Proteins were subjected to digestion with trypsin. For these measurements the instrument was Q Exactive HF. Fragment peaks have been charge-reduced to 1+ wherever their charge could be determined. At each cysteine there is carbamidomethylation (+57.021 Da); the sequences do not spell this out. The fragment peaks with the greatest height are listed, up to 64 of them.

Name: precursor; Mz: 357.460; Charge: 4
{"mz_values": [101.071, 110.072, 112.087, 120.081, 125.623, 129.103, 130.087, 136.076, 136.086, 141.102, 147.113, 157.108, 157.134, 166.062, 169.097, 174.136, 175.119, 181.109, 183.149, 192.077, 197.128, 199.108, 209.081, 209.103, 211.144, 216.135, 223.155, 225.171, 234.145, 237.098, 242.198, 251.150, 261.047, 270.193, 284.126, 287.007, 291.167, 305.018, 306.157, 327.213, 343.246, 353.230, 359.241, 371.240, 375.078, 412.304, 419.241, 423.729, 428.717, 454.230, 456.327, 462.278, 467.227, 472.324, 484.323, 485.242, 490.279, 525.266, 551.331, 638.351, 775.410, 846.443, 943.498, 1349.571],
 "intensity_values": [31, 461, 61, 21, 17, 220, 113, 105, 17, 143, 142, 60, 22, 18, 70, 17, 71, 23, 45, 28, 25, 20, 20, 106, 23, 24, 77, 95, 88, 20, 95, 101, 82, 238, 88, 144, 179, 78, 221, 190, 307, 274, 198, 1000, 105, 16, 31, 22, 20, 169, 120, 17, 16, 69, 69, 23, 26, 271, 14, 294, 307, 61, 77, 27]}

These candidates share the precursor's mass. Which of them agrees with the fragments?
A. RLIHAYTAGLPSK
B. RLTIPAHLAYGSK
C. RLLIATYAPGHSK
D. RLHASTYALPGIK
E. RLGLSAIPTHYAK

Answer: B

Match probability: 99%
Peak identities: 147.113 = y1 | 234.145 = y2 | 291.167 = y3 | 454.230 = y4 | 525.266 = y5 | 638.351 = y6 | 775.410 = y7 | 846.443 = y8 | 423.729 = y8 2+ | 943.498 = y9 | 270.193 = b2 | 371.240 = b3 | 484.323 = b4 | 129.103 = y1-H2O | 130.087 = y1-NH3 | 216.135 = y2-H2O | 353.230 = b3-H2O | 242.198 = a2 | 343.246 = a3 | 456.327 = a4 | 141.102 = internal PA-CO | 169.097 = internal PA | 181.109 = internal AH-CO | 183.149 = internal IP-CO | 209.103 = internal AH | 211.144 = internal IP | 223.155 = internal HL-CO | 251.150 = internal HL | 306.157 = internal PAH | 419.241 = internal IPAH | 490.279 = internal PAHLA | 110.072 = imm. H | 112.087 = imm. R-NH3 | 136.076 = imm. Y